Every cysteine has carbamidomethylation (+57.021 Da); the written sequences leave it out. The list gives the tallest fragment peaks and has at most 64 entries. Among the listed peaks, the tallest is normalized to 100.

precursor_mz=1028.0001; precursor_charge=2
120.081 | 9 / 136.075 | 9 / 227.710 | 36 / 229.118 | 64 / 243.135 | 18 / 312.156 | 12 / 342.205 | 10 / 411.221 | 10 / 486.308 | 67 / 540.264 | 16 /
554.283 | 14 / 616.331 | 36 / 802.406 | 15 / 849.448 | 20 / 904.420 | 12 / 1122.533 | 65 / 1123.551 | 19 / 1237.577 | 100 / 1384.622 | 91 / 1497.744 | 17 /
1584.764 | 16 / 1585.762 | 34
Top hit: VEIESLFDGTDFSEPLTR
Posterior probability: 99%
Calculated monoisotopic mass: 2053.9844 Da; Mass error: +0.6 ppm; Neutral mass: 2053.986 Da; Order not shown by the fragments: V1-E2, G9-D11, F12-E14, P15-R18
Fragment matches: y4 (486.308), y7 (849.448), y10 (1122.533), y11 (1237.577), y12 (1384.622), y13 (1497.744), y14 (1584.764), b2 (229.118), b3 (342.205), b5-H2O (540.264), internal-EI (243.135), immonium F (120.081)

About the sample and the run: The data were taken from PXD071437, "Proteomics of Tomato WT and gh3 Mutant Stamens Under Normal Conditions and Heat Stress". Organism(s): Solanum lycopersicum. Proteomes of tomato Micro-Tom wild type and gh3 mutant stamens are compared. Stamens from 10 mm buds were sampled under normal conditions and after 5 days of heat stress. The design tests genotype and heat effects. Recorded for this sample: strain: Micro-Tom; material: stamens from 10 mm floral buds. Protease for the digest: trypsin. Acquisition was done on Q Exactive.